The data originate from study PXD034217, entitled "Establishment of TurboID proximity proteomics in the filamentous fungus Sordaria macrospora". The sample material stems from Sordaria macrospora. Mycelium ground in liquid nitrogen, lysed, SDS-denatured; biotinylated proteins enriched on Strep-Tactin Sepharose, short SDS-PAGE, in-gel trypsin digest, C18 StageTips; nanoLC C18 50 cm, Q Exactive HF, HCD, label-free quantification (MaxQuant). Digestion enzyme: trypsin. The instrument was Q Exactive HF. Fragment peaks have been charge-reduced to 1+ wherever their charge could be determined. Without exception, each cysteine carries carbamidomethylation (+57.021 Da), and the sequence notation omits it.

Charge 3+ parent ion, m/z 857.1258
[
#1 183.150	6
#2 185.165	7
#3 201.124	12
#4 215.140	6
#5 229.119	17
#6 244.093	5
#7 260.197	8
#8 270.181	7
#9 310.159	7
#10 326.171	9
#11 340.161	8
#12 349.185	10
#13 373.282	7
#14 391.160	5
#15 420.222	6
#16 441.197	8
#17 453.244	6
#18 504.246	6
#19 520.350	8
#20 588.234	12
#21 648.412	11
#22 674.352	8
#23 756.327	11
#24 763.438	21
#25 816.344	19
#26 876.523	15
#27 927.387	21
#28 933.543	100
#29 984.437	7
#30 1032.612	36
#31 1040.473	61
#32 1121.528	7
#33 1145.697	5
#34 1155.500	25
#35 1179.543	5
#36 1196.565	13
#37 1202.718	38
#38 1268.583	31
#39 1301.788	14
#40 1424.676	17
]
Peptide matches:
1. VEPIDDM[+15.9949]PAGNIVGLVGIDQFLLK (0.99)
Modifications: oxidation on M7
Error: +1.8 ppm
Matched intensity: 73%
Organism: Sordaria macrospora
Stretches of unproven order: V1-E2, I4-M7, P8-A9, G10-N11, L23-K24
Peak labels:
[
#1 183.150	6 = n/a
#2 185.165	7 = n/a
#3 201.124	12 = a2
#4 215.140	6 = n/a
#5 229.119	17 = b2
#6 244.093	5 = int. DQ
#7 260.197	8 = y2
#8 270.181	7 = int. IVG
#9 310.159	7 = n/a
#10 326.171	9 = b3
#11 340.161	8 = int. PAGN
#12 349.185	10 = n/a
#13 373.282	7 = y3
#14 391.160	5 = int. DQF
#15 420.222	6 = n/a
#16 441.197	8 = int. PIDD
#17 453.244	6 = int. PAGNI
#18 504.246	6 = int. IDQF
#19 520.350	8 = y4
#20 588.234	12 = int. PIDDM[+15.9949]
#21 648.412	11 = y5
#22 674.352	8 = n/a
#23 756.327	11 = n/a
#24 763.438	21 = y6
#25 816.344	19 = b7
#26 876.523	15 = y7
#27 927.387	21 = n/a
#28 933.543	100 = y8
#29 984.437	7 = b9
#30 1032.612	36 = y9
#31 1040.473	61 = n/a
#32 1121.528	7 = n/a
#33 1145.697	5 = y10
#34 1155.500	25 = b11
#35 1179.543	5 = n/a
#36 1196.565	13 = n/a
#37 1202.718	38 = y11
#38 1268.583	31 = b12
#39 1301.788	14 = y12
#40 1424.676	17 = b14
]